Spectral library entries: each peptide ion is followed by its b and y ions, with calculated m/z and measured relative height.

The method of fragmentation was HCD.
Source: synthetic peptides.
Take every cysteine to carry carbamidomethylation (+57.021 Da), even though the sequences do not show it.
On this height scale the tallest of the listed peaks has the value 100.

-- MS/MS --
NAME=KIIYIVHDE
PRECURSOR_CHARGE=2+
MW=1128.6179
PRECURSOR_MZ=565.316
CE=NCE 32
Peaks
400.1463,100 [y_3]
888.4462,66 [y_7]
499.2147,41 [y_4]
775.3621,41 [y_6]
1001.5302,24 [y_8]
612.2988,19 [y_5]
242.1863,12 [b_2]
730.4861,12 [b_6]
355.2704,9 [b_3]
491.7896,9 [b_8^2]
263.0874,8 [y_2]
631.4178,7 [b_5]
518.3337,5 [b_4]
434.2762,4 [b_7^2]
867.5451,4 [b_7]

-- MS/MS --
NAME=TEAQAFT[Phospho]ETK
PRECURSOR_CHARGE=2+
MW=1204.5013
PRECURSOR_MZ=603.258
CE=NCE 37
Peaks
231.0975,100 [b_2]
147.1128,31 [y_1]
248.1605,25 [y_2]
302.1347,18 [b_3]
776.3226,12 [y_6]
975.4183,10 [y_8]
377.2031,9 [y_3]

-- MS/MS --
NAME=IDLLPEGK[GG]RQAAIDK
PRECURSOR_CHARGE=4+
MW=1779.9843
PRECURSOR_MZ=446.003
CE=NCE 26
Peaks
663.8599,100 [y_11^2]
442.9090,34 [y_11^3]
229.1183,28 [b_2]
720.4019,16 [y_12^2]
446.2609,13 [y_4]
550.8122,12 [y_9^2]
342.2024,10 [b_3]
480.6037,9 [y_12^3]
615.3335,5 [y_10^2]
556.6407,4 [y_14^3]
147.1128,2 [y_1]
262.1397,2 [y_2]
367.5439,2 [y_9^3]
455.2864,2 [b_4]
522.3015,2 [y_8^2]
375.2238,1 [y_3]
401.2325,1 [y_7^2]
517.2980,1 [y_5]

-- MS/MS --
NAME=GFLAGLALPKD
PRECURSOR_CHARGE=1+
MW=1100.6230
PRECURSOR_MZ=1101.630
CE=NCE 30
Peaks
630.3610,100 [b_7]
359.1925,89 [y_3]
472.2766,43 [y_4]
559.3239,43 [b_6]
743.4450,28 [b_8]
446.2398,26 [b_5]
318.1812,21 [b_3]
543.3137,19 [y_5]
389.2183,18 [b_4]
262.1397,13 [y_2]
713.4192,11 [y_7]
784.4564,9 [y_8]
656.3978,5 [y_6]
897.5404,4 [y_9]
205.0972,3 [b_2]

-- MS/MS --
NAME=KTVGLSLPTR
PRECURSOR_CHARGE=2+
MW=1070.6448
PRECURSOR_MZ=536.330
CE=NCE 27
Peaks
842.5094,100 [y_8]
943.5571,100 [y_9]
743.4410,90 [y_7]
573.3355,50 [y_5]
230.1499,20 [b_2]
373.2194,20 [y_3]
499.3239,20 [b_5]
686.4196,20 [y_6]
329.2183,10 [b_3]
486.3035,10 [y_4]

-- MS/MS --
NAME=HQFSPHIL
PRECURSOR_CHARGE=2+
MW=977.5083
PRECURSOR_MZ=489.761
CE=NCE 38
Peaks
500.2252,100 [b_4]
266.1248,60 [b_2]
597.2780,44 [b_5]
367.6721,43 [b_6^2]
413.1932,25 [b_3]
734.3369,20 [b_6]
479.2976,18 [y_4]
382.2449,17 [y_3]
245.1860,14 [y_2]
250.6162,10 [b_4^2]
132.1019,4 [y_1]
566.3297,2 [y_5]
713.3981,2 [y_6]
299.1426,1 [b_5^2]

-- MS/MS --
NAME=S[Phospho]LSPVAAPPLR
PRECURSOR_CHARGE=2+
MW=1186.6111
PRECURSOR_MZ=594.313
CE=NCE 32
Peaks
820.5040,100 [y_8]
624.3828,95 [y_6]
482.3085,66 [y_4]
553.3456,36 [y_5]
410.7556,34 [y_8^2]
723.4512,25 [y_7]
281.0897,23 [b_2]
175.1190,15 [y_1]
368.1217,14 [b_3]
907.5359,6 [y_9]
706.3171,5 [b_7]
803.3699,5 [b_8]
385.2558,4 [y_3]
454.2716,2 [y_9^2]

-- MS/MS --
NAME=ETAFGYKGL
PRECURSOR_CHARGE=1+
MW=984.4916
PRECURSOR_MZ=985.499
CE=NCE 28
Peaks
317.2183,100 [y_3]
854.4043,52 [b_8]
537.3031,50 [y_5]
684.3715,45 [y_6]
669.2878,41 [b_6]
480.2816,30 [y_4]
755.4086,29 [y_7]
506.2245,28 [b_5]
797.3828,20 [b_7]
302.1347,19 [b_3]
856.4564,11 [y_8]
231.0975,5 [b_2]

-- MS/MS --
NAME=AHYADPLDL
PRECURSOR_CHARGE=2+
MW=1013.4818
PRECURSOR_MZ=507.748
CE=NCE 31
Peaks
558.2307,100 [b_5]
247.1288,74 [y_2]
655.2834,52 [b_6]
132.1019,39 [y_1]
768.3675,31 [b_7]
883.3945,28 [b_8]
209.1033,26 [b_2]
372.1666,26 [b_3]
328.1454,15 [b_6^2]
443.2037,13 [b_4]
442.2009,4 [b_8^2]
457.2657,4 [y_4]
384.6874,3 [b_7^2]

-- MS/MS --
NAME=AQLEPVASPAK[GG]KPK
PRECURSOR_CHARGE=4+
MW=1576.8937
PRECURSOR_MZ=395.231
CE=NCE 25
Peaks
391.7478,100 [y_6^2]
470.7823,63 [y_8^2]
435.2638,29 [y_7^2]
442.2296,21 [b_4]
200.1030,19 [b_2]
379.5644,16 [y_10^3]
539.2824,14 [b_5]
313.1870,12 [b_3]
568.8430,11 [y_10^2]
782.4883,10 [y_6]
520.3166,8 [y_9^2]
244.1656,5 [y_2]
614.3984,4 [y_4]
685.4355,4 [y_5]
314.1907,3 [y_8^3]
372.2605,3 [y_3]
638.3508,3 [b_6]
147.1128,1 [y_1]
261.5009,1 [y_6^3]
290.5116,1 [y_7^3]
343.2214,1 [y_5^2]
869.5203,1 [y_7]
940.5574,1 [y_8]

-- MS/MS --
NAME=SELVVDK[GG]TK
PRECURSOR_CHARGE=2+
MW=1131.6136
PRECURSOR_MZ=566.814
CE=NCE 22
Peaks
704.3937,100 [y_5]
803.4622,62 [y_6]
330.1660,58 [b_3]
217.0819,45 [b_2]
605.3253,42 [y_4]
916.5462,39 [y_7]
429.2344,37 [b_4]
458.7767,34 [y_7^2]
528.3028,10 [b_5]
490.2984,7 [y_3]
147.1128,5 [y_1]
248.1605,4 [y_2]
885.4677,4 [b_7]
986.5153,3 [b_8]
402.2347,2 [y_6^2]
523.2980,2 [y_8^2]

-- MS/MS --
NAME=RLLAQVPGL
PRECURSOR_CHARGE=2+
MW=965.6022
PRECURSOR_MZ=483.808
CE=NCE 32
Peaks
286.1761,100 [y_3]
681.4406,70 [b_6]
582.3722,53 [b_5]
454.3136,8 [b_4]
835.5148,6 [b_8]
189.1234,4 [y_2]
383.2765,3 [b_3]
385.2445,3 [y_4]
132.1019,2 [y_1]
291.6897,2 [b_5^2]

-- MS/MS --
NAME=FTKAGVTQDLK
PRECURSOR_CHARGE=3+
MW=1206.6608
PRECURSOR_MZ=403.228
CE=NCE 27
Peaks
604.3301,100 [y_5]
260.1969,91 [y_2]
831.4570,60 [y_8]
530.8035,53 [y_10^2]
503.2824,36 [y_4]
147.1128,30 [y_1]
480.2797,29 [y_9^2]
375.2238,27 [y_3]
760.4199,22 [y_7]
505.2769,20 [b_5]
302.6687,15 [y_5^2]
249.1234,14 [b_2]
353.2001,4 [b_7^2]
448.2554,4 [b_4]
703.3985,4 [y_6]
833.4516,4 [b_8]
705.3930,3 [b_7]
252.1448,2 [y_4^2]
377.2183,2 [b_3]
417.2294,2 [b_8^2]
474.7429,2 [b_9^2]
948.4785,2 [b_9]

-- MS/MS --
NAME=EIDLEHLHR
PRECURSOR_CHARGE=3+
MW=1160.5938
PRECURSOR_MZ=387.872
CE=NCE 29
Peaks
460.2408,100 [y_7^2]
281.6641,63 [y_4^2]
562.3209,58 [y_4]
425.2619,56 [y_3]
175.1190,50 [y_1]
691.3634,44 [y_5]
312.1779,41 [y_2]
402.7274,38 [y_6^2]
346.1854,33 [y_5^2]
243.1339,5 [b_2]